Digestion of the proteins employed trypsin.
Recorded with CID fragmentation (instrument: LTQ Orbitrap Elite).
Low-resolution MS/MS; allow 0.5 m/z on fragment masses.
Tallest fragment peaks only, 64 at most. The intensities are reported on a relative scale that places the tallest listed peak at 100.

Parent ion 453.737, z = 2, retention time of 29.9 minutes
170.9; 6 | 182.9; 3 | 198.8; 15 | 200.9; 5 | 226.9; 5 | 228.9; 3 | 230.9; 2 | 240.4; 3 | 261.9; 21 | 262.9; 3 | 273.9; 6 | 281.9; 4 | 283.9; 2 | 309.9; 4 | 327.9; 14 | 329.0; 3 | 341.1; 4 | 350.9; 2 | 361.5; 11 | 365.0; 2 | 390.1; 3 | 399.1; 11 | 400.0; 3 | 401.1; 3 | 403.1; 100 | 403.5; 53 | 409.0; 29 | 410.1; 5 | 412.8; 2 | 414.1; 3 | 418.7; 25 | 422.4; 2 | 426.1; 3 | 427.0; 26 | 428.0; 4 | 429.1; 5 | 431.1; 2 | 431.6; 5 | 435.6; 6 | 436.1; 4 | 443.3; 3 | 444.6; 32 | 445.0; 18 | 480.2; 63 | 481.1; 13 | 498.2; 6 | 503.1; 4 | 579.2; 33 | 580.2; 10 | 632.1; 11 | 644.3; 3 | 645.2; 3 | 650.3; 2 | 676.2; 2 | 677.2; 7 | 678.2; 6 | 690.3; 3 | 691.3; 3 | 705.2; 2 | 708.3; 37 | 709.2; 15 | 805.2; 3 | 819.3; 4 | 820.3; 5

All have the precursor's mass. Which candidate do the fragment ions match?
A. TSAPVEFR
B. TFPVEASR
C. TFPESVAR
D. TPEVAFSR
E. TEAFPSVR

The answer is D, TPEVAFSR. b and y ions matched to peaks: 2 for A, 5 for B, 2 for C, 13 for D and 6 for E.

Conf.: 0.99
Assigned peaks:
ion	m/z
a2	170.9
b2	198.8
y2	261.9
b3-H2O	309.9
b3	327.9
a4	399.1
y7(2+)	403.1
y3	409.0
y3+i	410.1
b4	427.0
b4+i	428.0
precursor-H2O(2+)	444.6
y4	480.2
y4+i	481.1
b5	498.2
y5	579.2
y5+i	580.2
b6	645.2
y6-H2O	690.3
y6	708.3
y6+i	709.2
y7	805.2